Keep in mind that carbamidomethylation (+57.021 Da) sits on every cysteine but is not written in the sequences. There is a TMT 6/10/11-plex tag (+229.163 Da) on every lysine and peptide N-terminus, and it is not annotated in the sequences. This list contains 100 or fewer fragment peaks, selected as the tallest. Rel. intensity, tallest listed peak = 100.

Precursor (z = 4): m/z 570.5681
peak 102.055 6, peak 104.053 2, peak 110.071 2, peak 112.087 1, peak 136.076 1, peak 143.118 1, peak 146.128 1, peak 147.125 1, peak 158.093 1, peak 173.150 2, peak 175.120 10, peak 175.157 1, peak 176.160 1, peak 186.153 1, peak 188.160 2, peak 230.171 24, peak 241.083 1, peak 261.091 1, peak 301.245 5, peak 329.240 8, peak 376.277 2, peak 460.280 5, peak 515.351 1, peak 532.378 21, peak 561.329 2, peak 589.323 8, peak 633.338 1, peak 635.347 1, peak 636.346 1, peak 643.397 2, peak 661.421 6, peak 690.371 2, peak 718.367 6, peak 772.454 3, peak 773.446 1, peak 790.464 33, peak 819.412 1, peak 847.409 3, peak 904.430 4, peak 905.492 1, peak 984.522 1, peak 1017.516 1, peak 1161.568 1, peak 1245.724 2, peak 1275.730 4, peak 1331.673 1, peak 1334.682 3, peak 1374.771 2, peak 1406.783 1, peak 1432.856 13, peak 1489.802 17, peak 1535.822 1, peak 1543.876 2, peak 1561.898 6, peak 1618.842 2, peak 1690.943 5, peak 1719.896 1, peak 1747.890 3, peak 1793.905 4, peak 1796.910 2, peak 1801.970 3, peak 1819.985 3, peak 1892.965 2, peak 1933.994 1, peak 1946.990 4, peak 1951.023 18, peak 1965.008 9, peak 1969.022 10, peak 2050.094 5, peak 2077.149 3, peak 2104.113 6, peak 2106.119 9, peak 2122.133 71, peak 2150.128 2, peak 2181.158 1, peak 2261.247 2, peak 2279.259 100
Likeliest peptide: VMEEEGLKDEEKR, probability 99%
PTMs: only the fixed ones
Error: -0.6 ppm
Cleavages seen: 12 of 12
Source protein: Serine/threonine-protein kinase 38 (STK38, Q15208)
Organism: Homo sapiens
Observed mass: 2278.243 Da
Stretches of unproven order: none
Assigned peaks:
175.120 y1+ +R
532.378 y2+ +K
661.421 y3+ +E
790.464 y4+ +E
905.492 y5+ +D
1432.856 y8+ +GLK
1561.898 y9+ +E
1690.943 y10+ +E
1819.985 y11+ +E
1951.023 y12+ +M
329.240 b1+ +V
460.280 b2+ +M
589.323 b3+ +E
718.367 b4+ +E
847.409 b5+ +E
904.430 b6+ +G
1017.516 b7+ +L
1374.771 b8+ +K
1489.802 b9+ +D
1618.842 b10+ +E
1747.890 b11+ +E
158.093 y1-NH3+
515.351 y2-NH3+
772.454 y4-H2O+
1245.724 y6-NH3+
1543.876 y9-H2O+
1801.970 y11-H2O+
1933.994 y12-NH3+
301.245 a1+
561.329 a3+
690.371 a4+
819.412 a5+
1719.896 a11+
2279.259 prec+
261.091 ME internal
643.397 GLKD internal
102.055 E immonium
104.053 M immonium
112.087 R-NH3 immonium
230.171 intact tag

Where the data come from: The biological source of the sample is Homo sapiens. Experimental condition: strain: iPSC line with NKX2-1 GFP and SFTPC tdTomato reporters; material: iPSC-derived alveolar epithelial type 2 cells; genotype: doxycycline-inducible KRAS G12D in AAVS1; extract: whole proteome; tmt mix: doxycycline vs vehicle. Digestion enzyme: trypsin. Acquisition instrument: Q Exactive HF-X. These are deconvoluted peaks, so an ion of higher charge, the precursor included, can appear at its 1+ m/z.